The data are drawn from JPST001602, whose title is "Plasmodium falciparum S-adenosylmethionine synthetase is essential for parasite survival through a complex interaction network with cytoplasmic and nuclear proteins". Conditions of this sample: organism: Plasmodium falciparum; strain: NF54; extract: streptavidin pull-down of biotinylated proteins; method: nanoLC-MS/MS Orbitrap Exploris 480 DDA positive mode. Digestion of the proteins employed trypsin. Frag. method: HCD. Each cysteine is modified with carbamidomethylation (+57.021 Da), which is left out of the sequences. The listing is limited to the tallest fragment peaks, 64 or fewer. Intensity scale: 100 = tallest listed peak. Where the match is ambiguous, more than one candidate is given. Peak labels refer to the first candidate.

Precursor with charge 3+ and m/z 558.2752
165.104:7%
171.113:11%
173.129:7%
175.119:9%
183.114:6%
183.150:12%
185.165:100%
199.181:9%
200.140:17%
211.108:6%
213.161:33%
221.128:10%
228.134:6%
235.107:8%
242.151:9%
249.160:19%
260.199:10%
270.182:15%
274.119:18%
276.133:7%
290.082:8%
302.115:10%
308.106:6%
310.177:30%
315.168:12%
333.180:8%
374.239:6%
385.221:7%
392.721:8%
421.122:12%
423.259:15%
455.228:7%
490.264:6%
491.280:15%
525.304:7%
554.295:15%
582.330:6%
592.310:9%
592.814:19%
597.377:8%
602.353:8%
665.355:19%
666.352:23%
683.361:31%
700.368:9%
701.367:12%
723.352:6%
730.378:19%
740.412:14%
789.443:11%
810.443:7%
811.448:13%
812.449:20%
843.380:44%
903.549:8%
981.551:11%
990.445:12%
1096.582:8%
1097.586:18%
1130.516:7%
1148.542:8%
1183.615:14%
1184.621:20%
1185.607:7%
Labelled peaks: 183.114 [b2-NH3+] | 200.140 [b2+] | 310.177 [y2+] | 315.168 [b3+] | 333.180 [b7-H2O++] | 421.122 [CEM internal] | 423.259 [y3+] | 525.304 [b5+] | 554.295 [y4+] | 582.330 [b6+] | 665.355 [b7-H2O+] | 666.352 [b7-NH3+] | 683.361 [b7+] | 843.380 [y6+] | 990.445 [y7+] | 1130.516 [y9-H2O+]
Match: AKDPIGTFCEMLYK
Reliability: secure, 99%
Modifications: only the fixed ones; Formula: C75H117N17O22S2; Theoretical neutral mass: 1671.8001 Da; Error: +2.2 ppm; Matched intensity: 30%; Bond coverage: 9 of 13; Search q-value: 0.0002